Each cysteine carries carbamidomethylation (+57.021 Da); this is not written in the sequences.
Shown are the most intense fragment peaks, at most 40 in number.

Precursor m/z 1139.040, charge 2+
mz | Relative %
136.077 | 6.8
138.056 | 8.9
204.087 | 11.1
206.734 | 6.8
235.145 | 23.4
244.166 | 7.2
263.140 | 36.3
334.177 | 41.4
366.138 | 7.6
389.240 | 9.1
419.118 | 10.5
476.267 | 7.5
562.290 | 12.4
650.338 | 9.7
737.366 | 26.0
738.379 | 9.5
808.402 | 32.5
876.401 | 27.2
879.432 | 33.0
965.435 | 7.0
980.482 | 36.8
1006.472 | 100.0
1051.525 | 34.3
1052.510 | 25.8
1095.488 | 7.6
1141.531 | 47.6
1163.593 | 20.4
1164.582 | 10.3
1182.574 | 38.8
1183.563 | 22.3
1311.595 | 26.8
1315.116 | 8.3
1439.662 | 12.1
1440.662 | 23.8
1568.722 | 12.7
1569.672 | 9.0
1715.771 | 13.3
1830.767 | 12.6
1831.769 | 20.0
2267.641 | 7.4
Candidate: YVALDFEQEMATAASSSSLEK
Confidence: very strong
Elemental formula: C98H153N23O37S | Bond coverage: 15 of 20 | Observed mass: 2276.065 Da
Interpreted peaks: 136.077: immonium Y, 235.145: a(2), 263.140: b(2), 334.177: b(3), 389.240: y(3), 476.267: y(4), 562.290: b(5), 650.338: y(6), 737.366: y(7), 808.402: y(8), 879.432: y(9), 980.482: y(10), 1051.525: y(11), 1095.488: b(9), 1182.574: y(12), 1311.595: y(13), 1439.662: y(14), 1568.722: y(15), 1715.771: y(16)

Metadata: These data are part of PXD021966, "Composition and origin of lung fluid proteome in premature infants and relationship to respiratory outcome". Sample source (organism): Homo sapiens. The sample: material: tracheal aspirate; clinical group: intubated premature infant with lung injury. Enzyme used for proteolysis: trypsin. Run on Q Exactive, fragmented with HCD.